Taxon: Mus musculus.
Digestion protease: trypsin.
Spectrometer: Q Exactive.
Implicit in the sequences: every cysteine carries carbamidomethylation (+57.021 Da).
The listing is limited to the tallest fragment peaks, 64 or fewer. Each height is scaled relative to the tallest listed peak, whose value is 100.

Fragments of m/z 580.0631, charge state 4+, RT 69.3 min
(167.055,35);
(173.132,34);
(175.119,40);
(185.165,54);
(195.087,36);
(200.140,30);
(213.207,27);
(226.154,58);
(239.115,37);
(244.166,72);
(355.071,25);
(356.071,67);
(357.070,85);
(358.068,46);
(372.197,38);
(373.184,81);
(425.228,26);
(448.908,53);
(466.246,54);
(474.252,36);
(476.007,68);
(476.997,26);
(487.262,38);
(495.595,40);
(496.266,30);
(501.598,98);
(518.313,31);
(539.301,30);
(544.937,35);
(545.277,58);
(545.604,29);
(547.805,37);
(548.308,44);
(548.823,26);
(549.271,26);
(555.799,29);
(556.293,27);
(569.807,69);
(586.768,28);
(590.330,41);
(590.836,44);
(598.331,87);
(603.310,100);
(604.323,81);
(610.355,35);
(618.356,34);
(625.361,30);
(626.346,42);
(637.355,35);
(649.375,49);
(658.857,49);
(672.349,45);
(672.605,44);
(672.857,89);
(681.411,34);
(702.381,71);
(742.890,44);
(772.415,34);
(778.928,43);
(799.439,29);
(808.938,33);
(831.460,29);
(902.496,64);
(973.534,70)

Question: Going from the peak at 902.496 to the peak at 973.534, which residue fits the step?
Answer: Gap 71.038: alanine (A), residue mass 71.037.

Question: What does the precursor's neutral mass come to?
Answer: 2316.223 Da, which is the difference m/z − 1.00728 multiplied by 4.

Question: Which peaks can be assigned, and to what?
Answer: 226.154 [y2-H2O], 244.166 [y2], 372.197 [b6-H2O 2+], 373.184 [b3], 425.228 [y12 3+], 448.908 [b11 3+], 501.598 [b13 3+], 555.799 [y11 2+], 598.331 [b5], 603.310 [y6], 604.323 [b10 2+], 672.857 [b11 2+], 702.381 [y7], 742.890 [b13-H2O 2+], 778.928 [y15 2+], 902.496 [y9], 973.534 [y10]

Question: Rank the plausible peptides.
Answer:
#1 RDTPKYGLIYHASLVGQSSPK | firm

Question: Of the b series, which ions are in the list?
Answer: b3, b5, b10, b11 and b13.

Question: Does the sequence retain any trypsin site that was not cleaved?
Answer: 2; cleavage was missed after R1 and K5.